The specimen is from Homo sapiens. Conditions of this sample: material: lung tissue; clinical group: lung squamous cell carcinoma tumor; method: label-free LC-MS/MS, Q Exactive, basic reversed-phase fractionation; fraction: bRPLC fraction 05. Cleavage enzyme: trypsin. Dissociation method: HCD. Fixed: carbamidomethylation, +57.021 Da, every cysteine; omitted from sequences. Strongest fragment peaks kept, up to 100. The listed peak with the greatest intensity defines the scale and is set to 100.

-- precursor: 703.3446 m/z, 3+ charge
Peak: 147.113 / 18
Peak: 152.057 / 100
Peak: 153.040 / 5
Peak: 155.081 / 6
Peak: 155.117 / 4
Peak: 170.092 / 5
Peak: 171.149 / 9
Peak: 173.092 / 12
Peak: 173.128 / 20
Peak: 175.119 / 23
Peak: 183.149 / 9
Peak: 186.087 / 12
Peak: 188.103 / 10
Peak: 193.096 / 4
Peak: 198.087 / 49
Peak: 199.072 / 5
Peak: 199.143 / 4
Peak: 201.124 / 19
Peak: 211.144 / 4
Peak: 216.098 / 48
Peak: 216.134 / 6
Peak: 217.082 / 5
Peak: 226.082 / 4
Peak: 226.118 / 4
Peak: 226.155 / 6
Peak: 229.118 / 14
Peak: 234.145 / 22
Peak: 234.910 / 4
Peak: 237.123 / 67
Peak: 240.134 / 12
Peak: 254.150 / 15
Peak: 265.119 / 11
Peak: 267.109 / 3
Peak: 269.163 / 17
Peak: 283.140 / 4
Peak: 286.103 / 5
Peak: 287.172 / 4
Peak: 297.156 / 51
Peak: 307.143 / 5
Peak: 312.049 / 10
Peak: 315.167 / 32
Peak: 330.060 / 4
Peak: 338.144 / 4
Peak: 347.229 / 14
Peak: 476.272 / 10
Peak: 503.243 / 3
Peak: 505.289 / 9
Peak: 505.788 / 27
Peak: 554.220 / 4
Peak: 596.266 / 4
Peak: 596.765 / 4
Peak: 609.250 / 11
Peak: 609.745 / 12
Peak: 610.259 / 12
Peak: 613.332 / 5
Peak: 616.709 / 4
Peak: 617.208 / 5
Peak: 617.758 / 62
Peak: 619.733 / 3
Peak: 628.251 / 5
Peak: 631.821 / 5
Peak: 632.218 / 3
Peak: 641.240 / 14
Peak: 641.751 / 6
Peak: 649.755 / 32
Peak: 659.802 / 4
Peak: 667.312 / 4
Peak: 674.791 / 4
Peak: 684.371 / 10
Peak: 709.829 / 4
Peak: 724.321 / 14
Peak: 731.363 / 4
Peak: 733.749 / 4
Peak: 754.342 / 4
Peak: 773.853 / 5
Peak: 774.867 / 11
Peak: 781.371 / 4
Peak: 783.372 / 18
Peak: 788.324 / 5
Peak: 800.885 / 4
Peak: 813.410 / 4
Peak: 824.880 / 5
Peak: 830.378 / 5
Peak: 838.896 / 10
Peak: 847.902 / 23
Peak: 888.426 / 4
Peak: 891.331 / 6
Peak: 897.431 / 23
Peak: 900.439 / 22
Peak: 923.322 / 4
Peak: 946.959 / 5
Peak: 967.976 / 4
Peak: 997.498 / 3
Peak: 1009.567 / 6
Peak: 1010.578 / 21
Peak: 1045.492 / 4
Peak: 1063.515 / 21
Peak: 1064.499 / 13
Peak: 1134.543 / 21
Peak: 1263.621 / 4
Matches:
  (+43.01)-ATVVESSEKAYSEAHEISK (high, 99%)
PTMs: carbamylation on the N-terminus
Share of listed intensity explained: 37%
Neutral mass: 2107.012 Da
Stretches of unproven order: S6-E8
Annotated peaks: 147.113 y1, 188.103 a2, 198.087 b2-H2O, 216.098 b2, 216.134 y2-H2O, 234.145 y2, 287.172 a3, 297.156 b3-H2O, 315.167 b3, 338.144 internal EAH, 347.229 y3, 476.272 y4, 613.332 y5, 631.821 y11 2+, 684.371 y6, 774.867 y14-NH3 2+, 783.372 y14 2+, 813.410 y7, 838.896 y15-H2O 2+, 847.902 y15 2+, 888.426 y16-H2O 2+, 897.431 y16 2+, 900.439 y8, 946.959 y17 2+, 997.498 y18 2+, 1045.492 y9-H2O, 1063.515 y9, 1134.543 y10